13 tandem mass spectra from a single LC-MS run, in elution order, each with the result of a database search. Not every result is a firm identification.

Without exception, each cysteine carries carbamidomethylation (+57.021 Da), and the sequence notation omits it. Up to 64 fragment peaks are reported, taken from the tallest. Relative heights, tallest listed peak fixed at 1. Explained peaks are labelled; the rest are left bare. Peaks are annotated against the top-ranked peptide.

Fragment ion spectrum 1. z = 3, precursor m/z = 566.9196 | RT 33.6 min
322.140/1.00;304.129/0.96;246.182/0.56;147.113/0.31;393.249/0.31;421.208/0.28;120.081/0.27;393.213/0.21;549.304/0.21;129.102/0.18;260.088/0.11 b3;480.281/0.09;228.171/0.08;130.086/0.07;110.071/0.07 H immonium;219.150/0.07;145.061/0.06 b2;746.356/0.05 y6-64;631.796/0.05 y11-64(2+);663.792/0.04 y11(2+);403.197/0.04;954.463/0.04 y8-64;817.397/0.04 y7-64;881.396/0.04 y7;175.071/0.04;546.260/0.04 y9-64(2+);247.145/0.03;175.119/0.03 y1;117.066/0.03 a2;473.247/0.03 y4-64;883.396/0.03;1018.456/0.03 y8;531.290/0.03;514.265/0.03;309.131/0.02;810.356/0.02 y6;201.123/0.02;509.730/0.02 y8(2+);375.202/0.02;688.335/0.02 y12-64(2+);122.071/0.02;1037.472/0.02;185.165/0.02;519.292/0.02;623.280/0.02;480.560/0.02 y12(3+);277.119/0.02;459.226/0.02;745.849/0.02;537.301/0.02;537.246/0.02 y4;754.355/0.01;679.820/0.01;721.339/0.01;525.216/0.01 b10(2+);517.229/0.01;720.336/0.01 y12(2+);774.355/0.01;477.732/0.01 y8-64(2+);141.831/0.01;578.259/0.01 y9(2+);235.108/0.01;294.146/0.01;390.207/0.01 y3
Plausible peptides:
- SGDLGNHHACIM(ox)SQR	90%
Precursor error: +0.4 ppm; Residues whose order the peaks leave open: S1-G2, G5-N6, S13-Q14

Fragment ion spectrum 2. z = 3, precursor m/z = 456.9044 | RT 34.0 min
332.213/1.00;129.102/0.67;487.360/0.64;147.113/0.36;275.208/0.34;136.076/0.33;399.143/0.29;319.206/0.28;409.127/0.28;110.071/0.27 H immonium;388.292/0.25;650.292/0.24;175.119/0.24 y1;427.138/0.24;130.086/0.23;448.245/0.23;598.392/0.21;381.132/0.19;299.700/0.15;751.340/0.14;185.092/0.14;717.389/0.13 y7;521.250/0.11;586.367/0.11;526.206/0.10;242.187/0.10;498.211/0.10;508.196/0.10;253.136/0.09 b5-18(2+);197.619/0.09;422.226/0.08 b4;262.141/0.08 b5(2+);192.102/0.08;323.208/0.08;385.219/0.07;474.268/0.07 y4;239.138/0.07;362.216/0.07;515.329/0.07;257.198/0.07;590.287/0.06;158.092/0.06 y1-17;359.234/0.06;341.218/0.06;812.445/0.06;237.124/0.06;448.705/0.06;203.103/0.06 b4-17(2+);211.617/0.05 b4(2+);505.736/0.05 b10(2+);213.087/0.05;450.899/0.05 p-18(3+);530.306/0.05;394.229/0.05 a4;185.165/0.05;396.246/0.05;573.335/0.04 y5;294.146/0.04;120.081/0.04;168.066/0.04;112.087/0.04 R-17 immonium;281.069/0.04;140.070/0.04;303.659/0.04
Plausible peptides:
- RAGHTEGSVDLAR	90%
Precursor error: +0.6 ppm; Residues whose order the peaks leave open: R1-H4, G7-S8, L11-A12

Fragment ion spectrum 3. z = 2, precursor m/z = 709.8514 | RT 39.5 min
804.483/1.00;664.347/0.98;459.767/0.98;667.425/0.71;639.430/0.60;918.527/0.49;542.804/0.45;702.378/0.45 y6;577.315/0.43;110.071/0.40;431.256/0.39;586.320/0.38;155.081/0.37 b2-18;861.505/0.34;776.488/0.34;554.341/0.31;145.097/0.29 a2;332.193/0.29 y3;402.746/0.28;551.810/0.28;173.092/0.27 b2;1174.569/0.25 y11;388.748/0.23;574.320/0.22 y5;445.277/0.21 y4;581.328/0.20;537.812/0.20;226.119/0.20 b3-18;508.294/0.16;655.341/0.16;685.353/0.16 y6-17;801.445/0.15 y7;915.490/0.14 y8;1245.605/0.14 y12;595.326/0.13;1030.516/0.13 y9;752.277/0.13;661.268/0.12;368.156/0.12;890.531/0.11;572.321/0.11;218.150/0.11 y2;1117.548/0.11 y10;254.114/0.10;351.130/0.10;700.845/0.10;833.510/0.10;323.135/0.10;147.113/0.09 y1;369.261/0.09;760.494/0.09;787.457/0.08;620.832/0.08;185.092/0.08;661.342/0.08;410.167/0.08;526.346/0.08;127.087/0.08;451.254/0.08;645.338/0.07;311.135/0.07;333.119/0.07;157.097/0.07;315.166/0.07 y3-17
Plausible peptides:
- ATAGSDNVQEINAK isolated at M+1	99%
Residues whose order the peaks leave open: A1-T2

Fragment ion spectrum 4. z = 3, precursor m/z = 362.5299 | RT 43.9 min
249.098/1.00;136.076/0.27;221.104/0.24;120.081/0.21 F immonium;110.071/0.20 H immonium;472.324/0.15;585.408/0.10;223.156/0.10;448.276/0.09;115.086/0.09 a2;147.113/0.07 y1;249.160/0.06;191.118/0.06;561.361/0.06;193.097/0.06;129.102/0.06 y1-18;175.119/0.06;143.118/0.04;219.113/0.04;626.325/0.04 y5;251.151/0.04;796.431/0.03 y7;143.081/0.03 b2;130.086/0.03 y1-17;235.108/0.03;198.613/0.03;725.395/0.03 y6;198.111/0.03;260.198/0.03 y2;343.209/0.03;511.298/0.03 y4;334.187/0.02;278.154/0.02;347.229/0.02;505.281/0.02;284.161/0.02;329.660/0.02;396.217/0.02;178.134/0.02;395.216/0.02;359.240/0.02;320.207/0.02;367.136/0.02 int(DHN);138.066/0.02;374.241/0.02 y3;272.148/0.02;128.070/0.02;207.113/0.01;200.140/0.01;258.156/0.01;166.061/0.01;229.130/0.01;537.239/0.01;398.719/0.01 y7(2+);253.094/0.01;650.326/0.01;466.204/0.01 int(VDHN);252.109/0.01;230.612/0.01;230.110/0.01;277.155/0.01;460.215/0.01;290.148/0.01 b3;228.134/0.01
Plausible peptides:
- AAFAVDHNIK	99%
Precursor error: +1.2 ppm; Residues whose order the peaks leave open: none

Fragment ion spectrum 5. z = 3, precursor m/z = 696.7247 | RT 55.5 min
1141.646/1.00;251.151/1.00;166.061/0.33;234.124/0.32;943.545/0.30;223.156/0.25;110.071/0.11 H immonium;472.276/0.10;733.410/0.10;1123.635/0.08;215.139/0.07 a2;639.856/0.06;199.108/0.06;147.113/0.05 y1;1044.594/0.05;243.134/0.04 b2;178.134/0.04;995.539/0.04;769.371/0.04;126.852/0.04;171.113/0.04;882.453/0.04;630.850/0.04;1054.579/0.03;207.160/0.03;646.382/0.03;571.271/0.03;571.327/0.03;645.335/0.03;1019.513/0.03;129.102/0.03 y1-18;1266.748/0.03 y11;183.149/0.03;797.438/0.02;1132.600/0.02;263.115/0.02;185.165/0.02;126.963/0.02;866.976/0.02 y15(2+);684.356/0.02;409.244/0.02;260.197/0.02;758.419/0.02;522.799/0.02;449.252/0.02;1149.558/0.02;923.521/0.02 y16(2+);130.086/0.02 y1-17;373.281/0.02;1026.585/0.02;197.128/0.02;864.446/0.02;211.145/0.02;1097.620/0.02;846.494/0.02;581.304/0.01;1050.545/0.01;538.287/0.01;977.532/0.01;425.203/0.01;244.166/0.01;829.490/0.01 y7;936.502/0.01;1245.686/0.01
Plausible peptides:
- LEINSQHPVIQGINELRK	70%

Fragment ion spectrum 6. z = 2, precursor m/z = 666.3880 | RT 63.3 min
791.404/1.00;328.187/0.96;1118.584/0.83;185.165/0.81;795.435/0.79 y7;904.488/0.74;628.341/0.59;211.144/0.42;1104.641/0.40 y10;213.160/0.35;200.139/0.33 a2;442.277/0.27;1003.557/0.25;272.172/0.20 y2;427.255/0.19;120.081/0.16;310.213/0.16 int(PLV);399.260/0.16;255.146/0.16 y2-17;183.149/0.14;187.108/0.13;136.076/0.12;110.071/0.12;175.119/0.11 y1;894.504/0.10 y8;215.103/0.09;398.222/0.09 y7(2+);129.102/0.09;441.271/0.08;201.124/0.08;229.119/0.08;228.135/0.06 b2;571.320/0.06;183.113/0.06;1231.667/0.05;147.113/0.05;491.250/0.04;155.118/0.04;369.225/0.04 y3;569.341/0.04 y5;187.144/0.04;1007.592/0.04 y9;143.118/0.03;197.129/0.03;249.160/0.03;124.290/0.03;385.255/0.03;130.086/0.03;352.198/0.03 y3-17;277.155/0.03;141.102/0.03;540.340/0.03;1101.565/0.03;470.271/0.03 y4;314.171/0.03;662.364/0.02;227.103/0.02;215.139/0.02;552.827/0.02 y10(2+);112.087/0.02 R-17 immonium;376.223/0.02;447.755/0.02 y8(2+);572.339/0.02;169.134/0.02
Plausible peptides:
- NIPLVPEVTPPR	99%
Precursor error: +0.4 ppm; Residues whose order the peaks leave open: N1-I2, P6-E7

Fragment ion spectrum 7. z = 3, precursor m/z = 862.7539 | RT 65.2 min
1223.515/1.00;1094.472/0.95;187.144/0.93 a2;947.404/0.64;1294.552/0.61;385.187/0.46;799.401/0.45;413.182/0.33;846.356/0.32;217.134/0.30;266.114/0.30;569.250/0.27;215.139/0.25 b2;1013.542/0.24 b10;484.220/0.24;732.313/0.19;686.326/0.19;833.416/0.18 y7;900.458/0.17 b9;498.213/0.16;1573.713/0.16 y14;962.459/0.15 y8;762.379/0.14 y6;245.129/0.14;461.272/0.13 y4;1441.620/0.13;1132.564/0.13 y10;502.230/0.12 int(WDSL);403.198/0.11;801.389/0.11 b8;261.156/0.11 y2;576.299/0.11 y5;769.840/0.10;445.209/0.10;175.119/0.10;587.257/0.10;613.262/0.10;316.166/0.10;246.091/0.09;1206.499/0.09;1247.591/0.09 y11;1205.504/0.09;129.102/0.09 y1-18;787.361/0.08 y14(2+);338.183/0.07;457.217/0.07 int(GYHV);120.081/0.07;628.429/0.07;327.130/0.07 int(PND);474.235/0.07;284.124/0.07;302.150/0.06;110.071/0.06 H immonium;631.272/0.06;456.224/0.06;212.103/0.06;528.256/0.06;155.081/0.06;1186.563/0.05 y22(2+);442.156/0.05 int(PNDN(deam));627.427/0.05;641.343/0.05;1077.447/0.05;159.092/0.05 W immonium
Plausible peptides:
- TLSAAGYHVIPNDN(deam)GLEAWDSLNK	95%
Precursor error: +0.0 ppm; Residues whose order the peaks leave open: T1-L2, S3-H8, P11-D13, G15-L16, S21-L22, N23-K24

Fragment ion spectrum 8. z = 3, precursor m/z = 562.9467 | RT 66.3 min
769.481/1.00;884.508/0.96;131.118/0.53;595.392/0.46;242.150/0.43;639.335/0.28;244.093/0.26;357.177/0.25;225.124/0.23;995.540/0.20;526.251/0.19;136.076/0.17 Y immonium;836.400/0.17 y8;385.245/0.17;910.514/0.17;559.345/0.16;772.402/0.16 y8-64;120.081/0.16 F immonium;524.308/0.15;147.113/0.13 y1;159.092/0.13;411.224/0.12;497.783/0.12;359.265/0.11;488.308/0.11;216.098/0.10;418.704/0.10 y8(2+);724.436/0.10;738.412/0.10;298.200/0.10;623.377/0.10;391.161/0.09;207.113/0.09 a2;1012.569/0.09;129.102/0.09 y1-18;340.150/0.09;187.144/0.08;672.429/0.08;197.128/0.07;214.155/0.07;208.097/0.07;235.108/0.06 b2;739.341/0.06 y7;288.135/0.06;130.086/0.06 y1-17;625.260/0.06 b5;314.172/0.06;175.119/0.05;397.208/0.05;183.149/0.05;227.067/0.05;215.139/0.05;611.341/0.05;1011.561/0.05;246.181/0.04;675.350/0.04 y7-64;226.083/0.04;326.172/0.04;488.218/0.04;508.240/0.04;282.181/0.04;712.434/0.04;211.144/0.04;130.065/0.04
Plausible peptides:
- AYFDQLIPSGM(ox)VMAK	35%
- AYFDQLIPSGMVM(ox)AK	35%
Same sequence; the site is what is uncertain.

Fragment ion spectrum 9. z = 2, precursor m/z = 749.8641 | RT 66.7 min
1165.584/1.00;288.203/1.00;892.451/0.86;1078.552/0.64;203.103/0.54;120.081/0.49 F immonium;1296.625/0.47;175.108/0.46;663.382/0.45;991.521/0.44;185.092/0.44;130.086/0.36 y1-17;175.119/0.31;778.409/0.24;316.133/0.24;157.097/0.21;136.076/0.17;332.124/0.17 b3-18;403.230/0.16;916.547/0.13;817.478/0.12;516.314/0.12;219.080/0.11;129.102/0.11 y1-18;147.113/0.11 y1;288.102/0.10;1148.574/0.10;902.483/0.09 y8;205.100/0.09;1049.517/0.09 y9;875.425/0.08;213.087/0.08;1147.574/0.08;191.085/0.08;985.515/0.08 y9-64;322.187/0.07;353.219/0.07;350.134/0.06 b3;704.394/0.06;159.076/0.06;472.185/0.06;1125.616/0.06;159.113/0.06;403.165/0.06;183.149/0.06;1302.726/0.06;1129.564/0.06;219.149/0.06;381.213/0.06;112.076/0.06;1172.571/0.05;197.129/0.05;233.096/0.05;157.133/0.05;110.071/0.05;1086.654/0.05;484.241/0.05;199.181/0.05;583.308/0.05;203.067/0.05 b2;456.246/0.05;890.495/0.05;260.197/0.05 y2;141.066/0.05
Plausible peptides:
- DSFVM(ox)DADLDIIK isolated at M+1	75%

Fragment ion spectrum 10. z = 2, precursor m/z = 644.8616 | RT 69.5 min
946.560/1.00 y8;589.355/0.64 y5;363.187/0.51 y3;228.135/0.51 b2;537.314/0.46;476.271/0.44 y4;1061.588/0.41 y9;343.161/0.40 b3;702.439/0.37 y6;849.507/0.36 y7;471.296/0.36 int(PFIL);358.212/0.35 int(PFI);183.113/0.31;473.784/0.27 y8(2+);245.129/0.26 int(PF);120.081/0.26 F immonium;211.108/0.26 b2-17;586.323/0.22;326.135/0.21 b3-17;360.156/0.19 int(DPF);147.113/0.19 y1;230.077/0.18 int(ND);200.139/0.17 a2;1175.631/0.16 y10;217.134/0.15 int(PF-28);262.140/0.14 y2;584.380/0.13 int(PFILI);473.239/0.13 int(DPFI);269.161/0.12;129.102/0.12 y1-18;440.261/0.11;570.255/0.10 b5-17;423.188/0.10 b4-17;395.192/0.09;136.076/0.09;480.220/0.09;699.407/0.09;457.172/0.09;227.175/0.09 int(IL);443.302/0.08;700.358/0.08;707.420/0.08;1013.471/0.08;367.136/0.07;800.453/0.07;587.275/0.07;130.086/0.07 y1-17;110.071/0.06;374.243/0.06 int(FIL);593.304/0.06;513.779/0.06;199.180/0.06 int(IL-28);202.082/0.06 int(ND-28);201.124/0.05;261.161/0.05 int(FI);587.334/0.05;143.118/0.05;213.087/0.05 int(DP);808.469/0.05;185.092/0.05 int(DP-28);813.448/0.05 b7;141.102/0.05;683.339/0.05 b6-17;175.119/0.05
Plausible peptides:
- LNDPFILITDK	99%
Precursor error: +0.9 ppm; Residues whose order the peaks leave open: none

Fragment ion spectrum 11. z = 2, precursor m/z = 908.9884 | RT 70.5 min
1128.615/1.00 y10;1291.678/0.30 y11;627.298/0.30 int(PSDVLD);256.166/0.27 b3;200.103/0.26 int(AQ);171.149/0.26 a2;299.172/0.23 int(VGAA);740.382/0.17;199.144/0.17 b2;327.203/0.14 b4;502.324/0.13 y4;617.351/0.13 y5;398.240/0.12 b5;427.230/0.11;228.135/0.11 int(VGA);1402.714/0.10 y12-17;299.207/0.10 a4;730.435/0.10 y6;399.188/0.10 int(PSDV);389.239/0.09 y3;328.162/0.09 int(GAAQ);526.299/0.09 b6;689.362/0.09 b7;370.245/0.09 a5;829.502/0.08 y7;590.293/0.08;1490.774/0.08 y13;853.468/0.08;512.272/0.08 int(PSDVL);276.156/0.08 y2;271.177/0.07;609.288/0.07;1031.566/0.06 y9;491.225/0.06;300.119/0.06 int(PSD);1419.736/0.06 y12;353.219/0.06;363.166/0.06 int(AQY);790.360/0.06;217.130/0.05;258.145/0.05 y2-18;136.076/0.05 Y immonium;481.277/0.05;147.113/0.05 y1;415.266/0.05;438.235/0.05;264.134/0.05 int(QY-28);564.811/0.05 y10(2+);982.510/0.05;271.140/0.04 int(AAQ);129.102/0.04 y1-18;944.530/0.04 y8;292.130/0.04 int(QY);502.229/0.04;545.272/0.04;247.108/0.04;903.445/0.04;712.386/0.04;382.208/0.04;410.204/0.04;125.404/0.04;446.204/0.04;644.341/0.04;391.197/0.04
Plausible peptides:
- VVGAAQYPSDVLDIIEK	99%
Precursor error: +0.2 ppm; Residues whose order the peaks leave open: none

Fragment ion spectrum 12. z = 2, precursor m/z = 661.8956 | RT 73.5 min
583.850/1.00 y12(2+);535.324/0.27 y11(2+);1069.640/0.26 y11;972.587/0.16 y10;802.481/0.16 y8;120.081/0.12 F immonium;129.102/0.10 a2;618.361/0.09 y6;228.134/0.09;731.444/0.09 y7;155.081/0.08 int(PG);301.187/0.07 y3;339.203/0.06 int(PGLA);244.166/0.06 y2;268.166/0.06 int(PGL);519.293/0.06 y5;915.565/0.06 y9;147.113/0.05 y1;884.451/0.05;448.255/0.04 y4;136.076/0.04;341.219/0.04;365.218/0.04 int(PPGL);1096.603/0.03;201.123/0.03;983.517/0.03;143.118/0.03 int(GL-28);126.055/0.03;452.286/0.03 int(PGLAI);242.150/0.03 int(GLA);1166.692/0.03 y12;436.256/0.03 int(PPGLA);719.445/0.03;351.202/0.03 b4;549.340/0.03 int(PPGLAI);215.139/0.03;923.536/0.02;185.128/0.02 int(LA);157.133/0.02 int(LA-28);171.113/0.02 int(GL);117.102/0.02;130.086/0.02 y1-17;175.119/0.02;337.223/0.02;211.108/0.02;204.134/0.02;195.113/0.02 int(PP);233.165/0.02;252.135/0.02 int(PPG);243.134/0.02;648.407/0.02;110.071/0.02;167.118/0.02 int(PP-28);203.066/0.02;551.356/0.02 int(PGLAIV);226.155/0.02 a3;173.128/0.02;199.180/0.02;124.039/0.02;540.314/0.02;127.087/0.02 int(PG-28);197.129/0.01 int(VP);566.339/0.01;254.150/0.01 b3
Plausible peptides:
- GVPPGLAIVAFGPK	99%
Precursor error: +0.6 ppm; Residues whose order the peaks leave open: G1-V2

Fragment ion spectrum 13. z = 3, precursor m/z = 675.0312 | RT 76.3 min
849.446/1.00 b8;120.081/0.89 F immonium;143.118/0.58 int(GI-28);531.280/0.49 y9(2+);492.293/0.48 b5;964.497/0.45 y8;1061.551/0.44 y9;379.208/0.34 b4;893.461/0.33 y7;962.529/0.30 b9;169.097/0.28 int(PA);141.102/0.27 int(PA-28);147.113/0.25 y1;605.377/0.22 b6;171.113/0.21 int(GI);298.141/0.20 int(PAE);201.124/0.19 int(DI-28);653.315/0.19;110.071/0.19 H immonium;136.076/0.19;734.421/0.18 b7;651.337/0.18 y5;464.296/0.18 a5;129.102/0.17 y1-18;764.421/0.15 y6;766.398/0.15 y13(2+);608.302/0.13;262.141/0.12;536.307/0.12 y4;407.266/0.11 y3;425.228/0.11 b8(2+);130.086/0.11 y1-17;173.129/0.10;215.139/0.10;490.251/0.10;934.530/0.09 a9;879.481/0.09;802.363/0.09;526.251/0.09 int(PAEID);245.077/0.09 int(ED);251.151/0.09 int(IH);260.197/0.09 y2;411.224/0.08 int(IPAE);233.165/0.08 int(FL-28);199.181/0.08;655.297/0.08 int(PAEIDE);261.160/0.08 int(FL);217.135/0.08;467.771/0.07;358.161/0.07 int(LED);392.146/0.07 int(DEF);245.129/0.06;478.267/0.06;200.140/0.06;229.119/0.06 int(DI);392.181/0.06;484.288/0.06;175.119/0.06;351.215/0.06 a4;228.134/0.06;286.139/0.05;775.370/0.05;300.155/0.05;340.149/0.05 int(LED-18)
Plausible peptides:
- AGIHILEDIPAEIDEFLK	99%
Precursor error: +2.2 ppm; Residues whose order the peaks leave open: A1-H4

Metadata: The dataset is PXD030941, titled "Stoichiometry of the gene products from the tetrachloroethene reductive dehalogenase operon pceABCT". Material from Dehalobacter restrictus was analysed. The protease here was trypsin. For these measurements the instrument was Orbitrap Exploris 480 and fragmentation was done by HCD.